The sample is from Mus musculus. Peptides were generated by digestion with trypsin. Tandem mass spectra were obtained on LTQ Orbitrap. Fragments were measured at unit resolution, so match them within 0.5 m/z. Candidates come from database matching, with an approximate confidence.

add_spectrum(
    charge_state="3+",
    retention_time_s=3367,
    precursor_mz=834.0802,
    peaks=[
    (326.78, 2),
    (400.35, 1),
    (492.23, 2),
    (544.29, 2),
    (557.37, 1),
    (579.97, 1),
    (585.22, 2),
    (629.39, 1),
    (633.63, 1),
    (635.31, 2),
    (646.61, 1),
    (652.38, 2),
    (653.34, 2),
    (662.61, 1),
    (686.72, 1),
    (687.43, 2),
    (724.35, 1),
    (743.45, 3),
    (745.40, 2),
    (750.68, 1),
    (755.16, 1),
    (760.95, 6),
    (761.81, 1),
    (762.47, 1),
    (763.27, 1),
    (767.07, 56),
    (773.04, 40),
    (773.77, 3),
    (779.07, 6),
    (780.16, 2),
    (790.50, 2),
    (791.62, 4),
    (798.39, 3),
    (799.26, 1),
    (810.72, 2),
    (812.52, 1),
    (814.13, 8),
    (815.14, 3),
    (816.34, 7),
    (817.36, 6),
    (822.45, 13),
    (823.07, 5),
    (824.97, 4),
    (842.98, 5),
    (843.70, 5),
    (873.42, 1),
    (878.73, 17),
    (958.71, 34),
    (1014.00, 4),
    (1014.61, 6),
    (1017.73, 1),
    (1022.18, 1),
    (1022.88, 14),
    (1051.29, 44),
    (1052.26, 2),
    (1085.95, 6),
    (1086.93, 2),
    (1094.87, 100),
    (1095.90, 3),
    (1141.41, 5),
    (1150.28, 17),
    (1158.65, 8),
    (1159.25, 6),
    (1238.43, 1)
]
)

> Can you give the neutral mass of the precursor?
Applying (m/z − 1.00728) × 3 yields 2499.219 Da.

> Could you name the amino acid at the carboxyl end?
Arginine, R.

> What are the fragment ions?
652.38	y5+
326.78	y5++
743.45	y12++
779.07	y13++ +A
842.98	y15++ +GA
878.73	y16++ +A
958.71	y17++ +C(+57.02)
1022.88	y18++ +Q
1051.29	y19++ +G
1094.87	y20++ +S
773.04	y21+++ +Q
816.34	b8+
798.39	b8-H2O+
799.26	b8-H2O+ 13C

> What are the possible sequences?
{"ALQSGQC(+57.02)AGAALDVFTEEPPR(+6.02)DR(+6.02)": "99%"}

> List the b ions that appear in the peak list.
b8.

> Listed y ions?
y5, y12, y13, y15, y16, y17, y18, y19, y20 and y21.

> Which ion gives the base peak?
The peak at m/z 1094.87 is assigned to y20++, which represents the last 20 residues (SGQCAGAALDVFTEEPPRDR), charge 2+.

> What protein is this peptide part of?
D-3-phosphoglycerate dehydrogenase (Phgdh, Q61753), residues 248 to 270.